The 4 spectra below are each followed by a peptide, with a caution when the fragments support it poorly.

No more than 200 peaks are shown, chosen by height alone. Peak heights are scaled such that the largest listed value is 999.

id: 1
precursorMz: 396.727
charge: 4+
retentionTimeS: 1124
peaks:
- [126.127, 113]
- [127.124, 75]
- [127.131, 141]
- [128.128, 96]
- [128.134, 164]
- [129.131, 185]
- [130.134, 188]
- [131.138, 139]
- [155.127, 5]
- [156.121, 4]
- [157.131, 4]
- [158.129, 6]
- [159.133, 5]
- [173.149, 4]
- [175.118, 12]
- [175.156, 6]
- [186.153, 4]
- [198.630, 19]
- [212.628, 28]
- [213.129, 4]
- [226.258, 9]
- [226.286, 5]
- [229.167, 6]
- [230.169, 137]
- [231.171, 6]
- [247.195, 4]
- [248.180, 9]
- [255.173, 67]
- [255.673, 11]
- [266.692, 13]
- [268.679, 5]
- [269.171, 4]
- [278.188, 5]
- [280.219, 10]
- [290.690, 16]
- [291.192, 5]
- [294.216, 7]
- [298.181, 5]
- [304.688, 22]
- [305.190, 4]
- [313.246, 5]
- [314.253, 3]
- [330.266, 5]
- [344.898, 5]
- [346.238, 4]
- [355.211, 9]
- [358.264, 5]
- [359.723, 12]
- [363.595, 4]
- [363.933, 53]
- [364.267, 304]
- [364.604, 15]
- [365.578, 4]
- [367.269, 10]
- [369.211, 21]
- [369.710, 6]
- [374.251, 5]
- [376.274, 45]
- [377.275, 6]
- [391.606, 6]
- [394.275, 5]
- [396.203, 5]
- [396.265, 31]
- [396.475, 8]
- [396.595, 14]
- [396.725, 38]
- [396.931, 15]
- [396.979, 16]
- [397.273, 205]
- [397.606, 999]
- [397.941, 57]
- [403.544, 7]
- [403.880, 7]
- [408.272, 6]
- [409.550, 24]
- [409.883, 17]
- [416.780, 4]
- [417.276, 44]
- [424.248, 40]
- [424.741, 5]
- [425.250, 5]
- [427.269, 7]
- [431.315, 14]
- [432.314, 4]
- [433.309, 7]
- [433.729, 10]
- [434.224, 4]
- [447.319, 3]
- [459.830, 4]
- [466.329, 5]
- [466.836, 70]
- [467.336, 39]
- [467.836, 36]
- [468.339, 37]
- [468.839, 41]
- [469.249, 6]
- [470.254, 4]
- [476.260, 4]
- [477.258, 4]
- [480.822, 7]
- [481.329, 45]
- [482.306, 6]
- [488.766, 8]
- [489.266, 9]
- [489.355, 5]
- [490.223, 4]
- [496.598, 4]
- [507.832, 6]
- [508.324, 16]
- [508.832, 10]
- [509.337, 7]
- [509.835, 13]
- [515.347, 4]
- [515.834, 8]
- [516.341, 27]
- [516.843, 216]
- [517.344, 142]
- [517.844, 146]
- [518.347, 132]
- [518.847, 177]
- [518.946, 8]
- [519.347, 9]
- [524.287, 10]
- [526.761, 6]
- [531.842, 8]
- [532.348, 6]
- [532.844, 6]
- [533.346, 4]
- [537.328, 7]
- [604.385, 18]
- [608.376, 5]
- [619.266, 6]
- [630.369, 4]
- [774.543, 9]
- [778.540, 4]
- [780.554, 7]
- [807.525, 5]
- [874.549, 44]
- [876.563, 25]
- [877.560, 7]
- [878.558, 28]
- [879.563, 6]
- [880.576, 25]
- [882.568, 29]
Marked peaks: tag reporter 126.127, tag reporter 127.124, tag reporter 127.131, tag reporter 128.128, tag reporter 128.134, tag reporter 129.131, tag reporter 130.134, tag reporter 131.138, b1++ 212.628, b1++ isotope 213.129, whole tag 230.169, whole tag isotope 231.171, y2++ 266.692, b2++ 269.171, b3++ 304.688, b3++ isotope 305.190, y1-H2O 358.264, y4++ 359.723, b4++ 369.211, b4++ isotope 369.710, y1 376.274, y1 isotope 377.275, precursor++++ 396.725, precursor++++ isotope 396.979, b8+++ 403.544, b8+++ isotope 403.880, b1 424.248, b1 isotope 425.250, b5++ 433.729, b6++ 469.249, y6++ 488.766, y6++ isotope 489.266, y2-NH3 515.347, y7++ 524.287, b7++ 526.761, b2 537.328, b3 608.376, y3-NH3 630.369
Possible peptides:
- [TMT6plex]-H[Carbamidomethyl]IAEEADRK[TMT6plex] | tentative
Observed mass: 1582.879 Da

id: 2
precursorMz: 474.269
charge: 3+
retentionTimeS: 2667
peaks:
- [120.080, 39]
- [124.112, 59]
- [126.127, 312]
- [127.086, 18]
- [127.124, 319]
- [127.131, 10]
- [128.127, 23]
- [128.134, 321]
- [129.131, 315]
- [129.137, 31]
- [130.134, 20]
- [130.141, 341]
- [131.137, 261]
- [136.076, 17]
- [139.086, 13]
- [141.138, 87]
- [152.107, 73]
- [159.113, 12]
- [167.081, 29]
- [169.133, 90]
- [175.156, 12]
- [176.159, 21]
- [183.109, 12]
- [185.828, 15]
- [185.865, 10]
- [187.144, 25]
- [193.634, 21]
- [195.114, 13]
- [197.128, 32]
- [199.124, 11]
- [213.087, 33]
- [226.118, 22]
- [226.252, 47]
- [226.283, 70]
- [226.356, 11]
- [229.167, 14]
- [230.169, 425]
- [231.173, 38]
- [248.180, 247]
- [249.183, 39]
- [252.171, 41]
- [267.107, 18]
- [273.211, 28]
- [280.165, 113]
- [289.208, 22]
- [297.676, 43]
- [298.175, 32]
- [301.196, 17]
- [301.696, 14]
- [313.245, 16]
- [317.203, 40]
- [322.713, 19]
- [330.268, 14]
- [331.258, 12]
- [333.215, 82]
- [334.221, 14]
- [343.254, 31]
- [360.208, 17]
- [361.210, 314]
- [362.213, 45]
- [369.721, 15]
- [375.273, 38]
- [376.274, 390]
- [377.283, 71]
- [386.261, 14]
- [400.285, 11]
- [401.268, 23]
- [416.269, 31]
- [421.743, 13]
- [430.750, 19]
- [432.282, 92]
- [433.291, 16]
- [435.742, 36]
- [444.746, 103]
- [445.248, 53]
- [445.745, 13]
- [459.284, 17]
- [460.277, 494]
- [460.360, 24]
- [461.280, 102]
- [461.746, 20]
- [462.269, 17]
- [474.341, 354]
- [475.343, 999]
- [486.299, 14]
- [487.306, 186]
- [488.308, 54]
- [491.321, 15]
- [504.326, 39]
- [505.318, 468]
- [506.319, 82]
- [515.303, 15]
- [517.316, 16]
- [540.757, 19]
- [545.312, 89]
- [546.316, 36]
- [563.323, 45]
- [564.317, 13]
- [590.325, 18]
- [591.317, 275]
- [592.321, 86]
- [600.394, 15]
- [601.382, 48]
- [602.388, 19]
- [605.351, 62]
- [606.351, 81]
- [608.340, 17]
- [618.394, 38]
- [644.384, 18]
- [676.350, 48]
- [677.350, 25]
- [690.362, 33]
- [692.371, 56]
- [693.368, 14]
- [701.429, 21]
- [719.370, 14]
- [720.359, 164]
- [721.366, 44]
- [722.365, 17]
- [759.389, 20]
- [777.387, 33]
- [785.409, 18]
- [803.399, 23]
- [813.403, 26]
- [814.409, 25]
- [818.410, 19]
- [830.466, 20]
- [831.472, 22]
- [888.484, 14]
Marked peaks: tag reporter 126.127, tag reporter 127.124, tag reporter 127.131, tag reporter 128.127, tag reporter 128.134, tag reporter 129.131, tag reporter 129.137, tag reporter 130.134, tag reporter 130.141, tag reporter 131.137, int T[Dehydrated]I-CO 169.133, int T[Dehydrated]I 197.128, int ET[Dehydrated] 213.087, whole tag 230.169, whole tag isotope 231.173, a1 333.215, a1 isotope 334.221, b1 361.210, b1 isotope 362.213, y1 376.274, a2 432.282, b2 460.277, b2 isotope 461.280, y2-H2O 487.306, y2-H2O isotope 488.308, y2 505.318, y2 isotope 506.319, a3 563.323, b3 591.317, b3 isotope 592.321, y3-H2O 600.394, y3 618.394, y4 701.429, b4 720.359, b4 isotope 721.366, b4 2nd isotope 722.365, b5 803.399
Possible peptides:
- [TMT6plex]-MVMET[Dehydrated]IEK[TMT6plex] | fairly confident
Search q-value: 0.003
Observed mass: 1419.785 Da

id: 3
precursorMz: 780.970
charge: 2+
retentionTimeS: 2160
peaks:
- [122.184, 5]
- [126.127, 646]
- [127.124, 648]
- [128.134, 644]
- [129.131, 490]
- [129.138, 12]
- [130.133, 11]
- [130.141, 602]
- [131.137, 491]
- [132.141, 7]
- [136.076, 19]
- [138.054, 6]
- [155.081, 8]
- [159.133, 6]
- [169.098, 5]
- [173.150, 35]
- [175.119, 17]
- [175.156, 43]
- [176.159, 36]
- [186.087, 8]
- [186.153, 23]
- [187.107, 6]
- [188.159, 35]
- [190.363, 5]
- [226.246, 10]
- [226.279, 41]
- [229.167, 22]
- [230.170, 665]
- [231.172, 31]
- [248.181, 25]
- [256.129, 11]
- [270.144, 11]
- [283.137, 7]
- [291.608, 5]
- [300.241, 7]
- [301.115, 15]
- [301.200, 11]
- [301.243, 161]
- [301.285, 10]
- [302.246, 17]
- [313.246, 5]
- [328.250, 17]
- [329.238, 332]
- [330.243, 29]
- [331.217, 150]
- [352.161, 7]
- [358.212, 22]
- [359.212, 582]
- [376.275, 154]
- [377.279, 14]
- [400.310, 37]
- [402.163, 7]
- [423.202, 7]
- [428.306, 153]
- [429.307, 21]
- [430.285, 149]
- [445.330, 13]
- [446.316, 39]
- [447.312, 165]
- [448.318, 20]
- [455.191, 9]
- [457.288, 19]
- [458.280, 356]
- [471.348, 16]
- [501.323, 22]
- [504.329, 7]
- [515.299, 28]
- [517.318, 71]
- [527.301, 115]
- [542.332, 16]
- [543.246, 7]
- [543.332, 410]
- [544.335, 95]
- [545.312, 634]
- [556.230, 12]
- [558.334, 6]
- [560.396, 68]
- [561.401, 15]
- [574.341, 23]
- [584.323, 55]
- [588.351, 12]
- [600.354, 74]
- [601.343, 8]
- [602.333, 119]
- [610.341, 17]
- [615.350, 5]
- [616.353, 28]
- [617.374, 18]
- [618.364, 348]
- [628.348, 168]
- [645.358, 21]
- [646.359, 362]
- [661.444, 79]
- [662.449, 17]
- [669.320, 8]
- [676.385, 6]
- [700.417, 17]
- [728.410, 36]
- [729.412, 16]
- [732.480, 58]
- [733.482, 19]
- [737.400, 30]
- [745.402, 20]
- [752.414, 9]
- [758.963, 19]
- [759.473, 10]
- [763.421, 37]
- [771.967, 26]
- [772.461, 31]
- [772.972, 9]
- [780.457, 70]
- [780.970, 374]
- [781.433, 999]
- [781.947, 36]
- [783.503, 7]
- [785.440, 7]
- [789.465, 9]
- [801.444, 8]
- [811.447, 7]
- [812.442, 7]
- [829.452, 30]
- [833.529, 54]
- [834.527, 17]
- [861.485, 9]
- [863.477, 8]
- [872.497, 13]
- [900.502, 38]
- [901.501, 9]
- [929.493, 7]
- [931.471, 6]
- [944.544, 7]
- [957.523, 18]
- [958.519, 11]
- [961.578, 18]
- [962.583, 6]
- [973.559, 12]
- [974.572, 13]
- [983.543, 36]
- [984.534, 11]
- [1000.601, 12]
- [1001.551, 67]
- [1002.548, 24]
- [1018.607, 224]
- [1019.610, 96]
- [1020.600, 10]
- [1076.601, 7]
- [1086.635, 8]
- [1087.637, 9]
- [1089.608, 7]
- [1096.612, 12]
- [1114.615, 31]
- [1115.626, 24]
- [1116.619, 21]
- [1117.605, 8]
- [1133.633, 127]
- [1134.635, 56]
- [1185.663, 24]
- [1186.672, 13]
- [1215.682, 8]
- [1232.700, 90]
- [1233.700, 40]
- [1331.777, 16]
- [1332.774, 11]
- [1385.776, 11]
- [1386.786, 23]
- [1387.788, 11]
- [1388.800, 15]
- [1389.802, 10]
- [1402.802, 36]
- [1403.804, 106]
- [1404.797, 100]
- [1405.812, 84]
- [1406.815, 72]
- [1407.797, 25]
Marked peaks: tag reporter 126.127, tag reporter 127.124, tag reporter 128.134, tag reporter 129.131, tag reporter 129.138, tag reporter 130.133, tag reporter 130.141, tag reporter 131.137, tag reporter isotope 132.141, whole tag 230.170, whole tag isotope 231.172, int N[Deamidated]GQ 301.115, a1 301.243, a1 isotope 302.246, b1 329.238, b1 isotope 330.243, y1 376.275, y1 isotope 377.279, a2 400.310, int N[Deamidated]GQT 402.163, b2 428.306, b2 isotope 429.307, y2-NH3 430.285, y2 447.312, y2 isotope 448.318, b3 543.332, b3 isotope 544.335, y3 560.396, y3 isotope 561.401, b4 600.354, y4 661.444, y4 isotope 662.449, a5 700.417, b5 728.410, b5 isotope 729.412, y5 732.480, y5 isotope 733.482, precursor-H2O++ 771.967, precursor-NH3++ 772.461, precursor++ 780.970, b6-H2O 811.447, b6 829.452, y6 833.529, y6 isotope 834.527, a7 872.497, b7 900.502, b7 isotope 901.501, y7 961.578, y7 isotope 962.583, y8-H2O 1000.601, b8 1001.551, b8 isotope 1002.548, y8 1018.607, y8 isotope 1019.610, b9-H2O 1096.612, y9 1133.633, y9 isotope 1134.635, b10 1185.663, b10 isotope 1186.672, y10-NH3 1215.682, y10 1232.700, y10 isotope 1233.700
Possible peptides:
- [TMT6plex]-VVN[Deamidated]GQTATIAK[TMT6plex] | confident
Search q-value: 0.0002
Observed mass: 1559.925 Da

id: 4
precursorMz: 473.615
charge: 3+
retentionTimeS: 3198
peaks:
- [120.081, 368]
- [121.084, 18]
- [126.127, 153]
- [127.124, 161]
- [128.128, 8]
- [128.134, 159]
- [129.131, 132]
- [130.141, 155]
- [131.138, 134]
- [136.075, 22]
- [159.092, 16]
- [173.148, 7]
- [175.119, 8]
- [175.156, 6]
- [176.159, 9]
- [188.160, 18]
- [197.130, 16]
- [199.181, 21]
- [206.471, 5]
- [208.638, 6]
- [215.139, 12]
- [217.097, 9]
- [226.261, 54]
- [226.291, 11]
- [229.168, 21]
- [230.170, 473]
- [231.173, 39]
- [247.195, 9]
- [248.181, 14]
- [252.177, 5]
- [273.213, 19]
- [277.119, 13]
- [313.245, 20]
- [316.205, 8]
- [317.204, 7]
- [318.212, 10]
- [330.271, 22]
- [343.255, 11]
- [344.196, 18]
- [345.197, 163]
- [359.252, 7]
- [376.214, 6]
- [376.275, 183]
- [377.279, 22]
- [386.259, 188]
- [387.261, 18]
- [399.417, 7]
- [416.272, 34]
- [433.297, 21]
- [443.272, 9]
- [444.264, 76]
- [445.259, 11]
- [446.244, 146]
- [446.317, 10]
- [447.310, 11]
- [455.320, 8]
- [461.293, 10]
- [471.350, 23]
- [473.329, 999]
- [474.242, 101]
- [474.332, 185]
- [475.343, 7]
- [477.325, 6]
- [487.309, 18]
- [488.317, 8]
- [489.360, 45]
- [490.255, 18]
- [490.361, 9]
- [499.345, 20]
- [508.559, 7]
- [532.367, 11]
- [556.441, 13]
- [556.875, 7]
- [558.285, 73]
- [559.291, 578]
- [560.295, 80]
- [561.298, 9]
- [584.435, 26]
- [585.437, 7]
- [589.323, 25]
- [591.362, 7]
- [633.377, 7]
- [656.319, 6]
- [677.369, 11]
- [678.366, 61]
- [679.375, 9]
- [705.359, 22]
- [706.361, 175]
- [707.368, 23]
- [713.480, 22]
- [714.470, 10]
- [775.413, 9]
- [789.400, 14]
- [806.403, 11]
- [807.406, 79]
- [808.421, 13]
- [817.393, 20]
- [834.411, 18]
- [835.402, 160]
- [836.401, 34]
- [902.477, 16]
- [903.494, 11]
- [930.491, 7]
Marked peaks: none made
Possible peptides: unassigned
Observed mass: 1417.823 Da

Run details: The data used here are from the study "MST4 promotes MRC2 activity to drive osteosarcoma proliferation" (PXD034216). Taxon: Homo sapiens. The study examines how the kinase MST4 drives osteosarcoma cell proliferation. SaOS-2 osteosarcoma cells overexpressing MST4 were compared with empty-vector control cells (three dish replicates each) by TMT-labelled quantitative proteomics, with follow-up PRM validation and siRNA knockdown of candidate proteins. Experimental condition: strain: SaOS-2; material: osteosarcoma cells; tmt mix: MST4 overexpression and empty vector control, three replicates each. Proteins were subjected to digestion with trypsin. How were the spectra acquired? On Orbitrap Fusion, using HCD.